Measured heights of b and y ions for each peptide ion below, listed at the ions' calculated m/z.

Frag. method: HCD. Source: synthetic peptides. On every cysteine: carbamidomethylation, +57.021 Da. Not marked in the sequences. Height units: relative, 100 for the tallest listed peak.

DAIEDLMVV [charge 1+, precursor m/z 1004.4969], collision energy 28
300.155 32 b3+
429.198 23 b4+
544.225 79 b5+
657.309 100 b6+
788.349 52 b7+
887.418 15 b8+

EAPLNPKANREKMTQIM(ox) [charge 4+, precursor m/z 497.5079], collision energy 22
166.053 6 y1+
201.087 2 b2+
279.137 1 y2+
488.255 7 y12+++
508.244 1 y4+
526.269 8 y13+++
563.964 13 y14+++
596.315 100 y15+++
619.305 1 y10++
619.994 2 y16+++
683.352 1 y11++
731.879 1 y12++
788.900 1 y13++

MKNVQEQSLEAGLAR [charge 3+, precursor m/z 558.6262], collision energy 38
175.119 27 y1+
180.124 1 y3++
208.634 1 y4++
244.153 1 y5++
246.156 15 y2+
260.143 10 b2+
301.160 1 b5++
359.240 7 y3+
365.681 4 b6++
374.186 11 b3+
416.262 56 y4+
429.711 1 b7++
473.254 8 b4+
487.299 99 y5+
537.283 1 y10++
601.312 7 y11++
601.313 7 b5+
616.341 100 y6+
658.319 1 b12++
729.425 25 y7+
730.355 3 b6+
816.457 30 y8+
858.414 3 b7+
944.516 4 y9+
945.446 5 b8+
1058.530 1 b9+
1073.559 3 y10+
1201.617 1 y11+

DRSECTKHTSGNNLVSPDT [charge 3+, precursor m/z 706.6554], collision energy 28
120.066 6 y1+
235.092 5 y2+
332.145 91 y3+
419.177 55 y4+
558.249 3 b9++
685.339 5 y13++
744.318 19 b13++
800.860 48 b14++
850.394 95 b15++
877.383 5 b7+
880.399 6 y16++
893.910 100 b16++

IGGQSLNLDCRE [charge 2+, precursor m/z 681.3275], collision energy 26
148.060 1 y1+
171.113 18 b2+
228.134 8 b3+
304.162 11 y2+
356.193 31 b4+
403.677 1 y6++
443.225 17 b5+
460.219 1 y7++
464.192 61 y3+
503.735 2 y8++
556.309 10 b6+
567.764 7 y9++
579.219 75 y4+
596.275 16 y10++
607.801 10 b11++
624.786 17 y11++
670.352 10 b7+
692.303 48 y5+
783.436 7 b8+
806.346 100 y6+
898.463 7 b9+
919.430 42 y7+
1006.462 79 y8+
1058.494 1 b10+
1134.521 3 y9+
1191.542 10 y10+
1248.564 28 y11+